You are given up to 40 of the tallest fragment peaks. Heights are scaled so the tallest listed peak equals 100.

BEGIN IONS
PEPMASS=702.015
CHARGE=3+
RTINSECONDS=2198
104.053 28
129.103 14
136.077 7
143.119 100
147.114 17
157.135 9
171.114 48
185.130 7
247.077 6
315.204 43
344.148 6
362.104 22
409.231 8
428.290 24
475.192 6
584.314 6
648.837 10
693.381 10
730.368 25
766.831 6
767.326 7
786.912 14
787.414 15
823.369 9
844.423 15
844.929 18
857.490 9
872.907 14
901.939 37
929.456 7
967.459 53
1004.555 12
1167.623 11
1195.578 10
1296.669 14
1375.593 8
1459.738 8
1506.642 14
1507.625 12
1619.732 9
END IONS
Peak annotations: 147.114 y_1 +K | 315.204 y_3 +PA | 428.290 y_4 +L | 857.490 y_8 | 1004.555 y_9 +F | 1167.623 y_10 +Y | 584.314 y_10 2+ | 1296.669 y_11 +E | 648.837 y_11 2+ | 1459.738 y_12 +Y | 730.368 y_12 2+ | 786.912 y_13 2+ +L | 844.423 y_14 2+ +D | 901.939 y_15 2+ +D | 967.459 y_16 2+ +M | 171.114 b_2 +AV | 129.103 y_1-H2O | 143.119 a_2 | 247.077 internal MD | 344.148 internal DDL | 362.104 internal MDD | 475.192 internal MDDL | 104.053 imm M | 136.077 imm Y | 787.414 y_13 2+ iso1 | 844.929 y_14 2+ iso1
Hits: {"AVMDDLYEYFGRTDLPAK": "99%"}
Calculated monoisotopic mass: 2102.9983 Da; Intensity explained: 81%; Bond coverage: 12 of 17; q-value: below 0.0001; Protein: Sulfite reductase (NADPH) (DEACI_0669, A0A8S0X3E4); Residues: 142-159; Taxon: Acididesulfobacillus acetoxydans; Measured neutral mass: 2103.023 Da

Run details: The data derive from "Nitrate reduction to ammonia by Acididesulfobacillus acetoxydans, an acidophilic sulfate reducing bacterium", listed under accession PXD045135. Taxon: Acididesulfobacillus acetoxydans. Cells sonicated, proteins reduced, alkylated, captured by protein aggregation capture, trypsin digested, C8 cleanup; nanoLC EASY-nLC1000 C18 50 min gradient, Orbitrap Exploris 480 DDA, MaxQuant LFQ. Sample details: strain: DSM 29876; material: cells; medium: anoxic basal medium with glycerol and yeast extract; time: mid-exponential phase; treatment: nitrate as electron acceptor (20 mM nitrate). The peptides come from proteins digested with trypsin. The mass spectrometer used was Orbitrap Exploris 480, with HCD as the fragmentation method.